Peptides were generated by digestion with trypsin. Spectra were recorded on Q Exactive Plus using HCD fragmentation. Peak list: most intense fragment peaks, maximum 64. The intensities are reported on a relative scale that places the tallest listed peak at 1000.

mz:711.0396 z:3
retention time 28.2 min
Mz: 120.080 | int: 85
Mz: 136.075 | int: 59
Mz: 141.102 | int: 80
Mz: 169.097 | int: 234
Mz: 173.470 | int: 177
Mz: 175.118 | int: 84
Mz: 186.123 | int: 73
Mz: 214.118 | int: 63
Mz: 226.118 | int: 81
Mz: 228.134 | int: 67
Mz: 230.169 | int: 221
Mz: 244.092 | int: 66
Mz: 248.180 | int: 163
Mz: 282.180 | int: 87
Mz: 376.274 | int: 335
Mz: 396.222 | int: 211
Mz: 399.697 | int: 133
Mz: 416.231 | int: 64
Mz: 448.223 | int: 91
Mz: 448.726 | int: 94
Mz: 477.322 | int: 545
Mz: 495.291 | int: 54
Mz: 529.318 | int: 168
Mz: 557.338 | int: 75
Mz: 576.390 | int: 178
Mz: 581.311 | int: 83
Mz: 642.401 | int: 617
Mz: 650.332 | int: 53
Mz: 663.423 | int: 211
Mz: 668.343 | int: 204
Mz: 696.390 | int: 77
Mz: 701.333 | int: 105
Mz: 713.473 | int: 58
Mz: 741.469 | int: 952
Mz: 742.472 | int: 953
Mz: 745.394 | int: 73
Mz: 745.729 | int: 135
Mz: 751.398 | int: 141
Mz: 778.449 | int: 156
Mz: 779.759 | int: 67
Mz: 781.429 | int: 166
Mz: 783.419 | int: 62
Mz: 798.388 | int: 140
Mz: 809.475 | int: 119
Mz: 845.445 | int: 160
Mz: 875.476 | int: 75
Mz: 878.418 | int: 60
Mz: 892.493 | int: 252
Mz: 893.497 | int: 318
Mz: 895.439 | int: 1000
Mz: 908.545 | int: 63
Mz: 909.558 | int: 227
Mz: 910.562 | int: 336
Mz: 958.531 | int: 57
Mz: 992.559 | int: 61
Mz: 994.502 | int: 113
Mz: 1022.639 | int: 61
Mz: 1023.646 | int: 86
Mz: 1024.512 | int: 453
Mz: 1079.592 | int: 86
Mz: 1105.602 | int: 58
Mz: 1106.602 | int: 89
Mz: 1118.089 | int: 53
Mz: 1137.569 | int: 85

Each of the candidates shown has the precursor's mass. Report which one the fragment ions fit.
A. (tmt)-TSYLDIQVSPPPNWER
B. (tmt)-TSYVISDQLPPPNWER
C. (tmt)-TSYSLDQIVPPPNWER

Candidate C. The matched b and y ions number 7 for A, 7 for B and 11 for C.

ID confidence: 99%
Marked peaks:
| m/z | ion |
|---|---|
| 136.075 | imm. Y |
| 175.118 | y1 |
| 230.169 | intact tag |
| 399.697 | y6++ |
| 448.223 | y7++ |
| 448.726 | y7++ iso1 |
| 581.311 | b3 |
| 650.332 | b4-H2O |
| 668.343 | b4 |
| 701.333 | y5 |
| 781.429 | b5 |
| 798.388 | y6 |
| 878.418 | y7-NH3 |
| 895.439 | y7 |
| 994.502 | y8 |
| 1024.512 | b7 |
Probable second peptide in the scan: (tmt)-GELLVPAINVNDSVTK(tmt), charge 3, m/z 709.75; its peaks: y1 376.274, b2 416.231, y2 477.322, b3 529.318, y3 576.390, b4 642.401, y4 663.423, b5 741.469, y5 778.449, y6 892.493, b7 909.558, b8 1022.639, y8 1105.602